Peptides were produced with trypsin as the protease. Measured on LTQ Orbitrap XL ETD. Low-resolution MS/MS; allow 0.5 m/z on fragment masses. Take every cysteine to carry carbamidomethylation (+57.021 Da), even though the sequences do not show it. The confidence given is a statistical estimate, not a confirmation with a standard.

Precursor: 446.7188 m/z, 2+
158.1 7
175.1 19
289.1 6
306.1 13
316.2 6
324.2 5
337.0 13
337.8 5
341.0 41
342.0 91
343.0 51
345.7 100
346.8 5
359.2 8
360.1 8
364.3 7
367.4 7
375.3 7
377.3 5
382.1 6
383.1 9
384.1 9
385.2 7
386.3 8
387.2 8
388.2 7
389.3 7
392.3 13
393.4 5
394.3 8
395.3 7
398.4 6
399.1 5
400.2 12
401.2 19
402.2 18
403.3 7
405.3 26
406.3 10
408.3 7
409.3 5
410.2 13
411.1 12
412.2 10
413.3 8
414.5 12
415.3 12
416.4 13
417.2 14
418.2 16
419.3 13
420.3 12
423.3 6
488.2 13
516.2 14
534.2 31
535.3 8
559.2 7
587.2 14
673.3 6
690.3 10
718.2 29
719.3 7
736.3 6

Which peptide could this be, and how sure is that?
#1 SDREVMR	0.99

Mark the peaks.
306.1 (y2), 405.3 (y3), 534.2 (y4), 690.3 (y5), 345.7 (y5++), 359.2 (b3), 488.2 (b4), 587.2 (b5), 718.2 (b6), 158.1 (y1-NH3), 289.1 (y2-NH3), 516.2 (y4-H2O), 673.3 (y5-NH3), 341.0 (b3-H2O), 342.0 (b3-NH3), 559.2 (a5), 175.1 (y1 or a2), 406.3 (y3 isotope), 535.3 (y4 isotope), 719.3 (b6 isotope)

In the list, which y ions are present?
y2, y3, y4 and y5.

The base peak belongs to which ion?
m/z: 345.7 | Ion: y5++ | Description: the last 5 residues (REVMR), charge 2+